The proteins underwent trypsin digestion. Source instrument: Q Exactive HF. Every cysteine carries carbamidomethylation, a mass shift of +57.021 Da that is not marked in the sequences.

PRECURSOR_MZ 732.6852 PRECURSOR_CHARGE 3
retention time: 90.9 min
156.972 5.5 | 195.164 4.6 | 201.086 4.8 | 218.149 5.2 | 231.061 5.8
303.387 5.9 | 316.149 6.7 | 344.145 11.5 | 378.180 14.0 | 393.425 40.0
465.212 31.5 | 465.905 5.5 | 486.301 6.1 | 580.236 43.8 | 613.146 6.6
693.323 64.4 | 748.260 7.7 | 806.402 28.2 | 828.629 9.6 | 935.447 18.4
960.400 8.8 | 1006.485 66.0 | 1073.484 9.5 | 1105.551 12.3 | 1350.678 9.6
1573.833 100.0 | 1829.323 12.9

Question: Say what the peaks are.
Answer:
ion	m/z
y2	218.149
y3	378.180
y4	465.212
y5	580.236
y6	693.323
y7	806.402
y8	935.447
y9	1006.485
y10	1105.551
b2	231.061
b3	344.145
b9-H2O	960.400
b10-H2O	1073.484
a3	316.149
AE internal	201.086

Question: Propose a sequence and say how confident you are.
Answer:
- DDLFNTNASIVAELIDSCAK, 99%

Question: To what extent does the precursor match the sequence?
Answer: m/z (calc) = 732.6878; error = -3.6 ppm.

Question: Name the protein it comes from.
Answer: Malate dehydrogenase, mitochondrial (P37227), residues 80 to 99 (other genes whose proteins hold it: 1).

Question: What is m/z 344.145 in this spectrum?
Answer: It is b3 at m/z 344.145: the first 3 residues (DDL), charge 1+.

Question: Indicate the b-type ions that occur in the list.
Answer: b2 and b3.